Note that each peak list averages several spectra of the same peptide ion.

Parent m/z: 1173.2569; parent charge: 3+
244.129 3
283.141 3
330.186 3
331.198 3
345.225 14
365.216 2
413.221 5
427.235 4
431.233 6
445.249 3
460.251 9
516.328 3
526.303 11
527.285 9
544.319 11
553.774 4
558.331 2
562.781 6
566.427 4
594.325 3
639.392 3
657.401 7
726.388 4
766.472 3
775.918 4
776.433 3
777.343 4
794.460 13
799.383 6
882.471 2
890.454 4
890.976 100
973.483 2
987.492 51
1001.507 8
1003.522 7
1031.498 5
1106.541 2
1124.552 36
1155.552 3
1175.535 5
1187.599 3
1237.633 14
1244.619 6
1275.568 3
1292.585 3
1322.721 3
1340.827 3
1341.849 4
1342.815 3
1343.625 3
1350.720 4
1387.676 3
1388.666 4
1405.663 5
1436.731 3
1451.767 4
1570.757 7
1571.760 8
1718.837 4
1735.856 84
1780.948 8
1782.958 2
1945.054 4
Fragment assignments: {"y3 +GLR": 345.225, "y4 +D": 460.251, "y9": 987.492, "y10 +H": 1124.552, "y10^2": 562.781, "y11 +I": 1237.633, "y12 +L": 1350.720, "y13 +T": 1451.767, "y13^2": 726.388, "y14^2 +V": 775.918, "y16 +MV": 1780.948, "y16^2": 890.976, "y10-18": 1106.541, "y10-18^2": 553.774, "y16-17^2": 882.471, "MVV internal": 330.186, "PIAM internal": 413.221, "MVVT internal": 431.233, "y14^2 M+1": 776.433}
Proposed sequence: E(pyro)LPEGVEMVM(ox)PGDNIKMVVTLIHPIAMDDGLR (tentative) / E(pyro)LPEGVEM(ox)VMPGDNIKMVVTLIHPIAMDDGLR (tentative)
Same sequence; the site is what is uncertain.

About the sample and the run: Species sampled: Escherichia coli. The spectra were recorded with HCD fragmentation.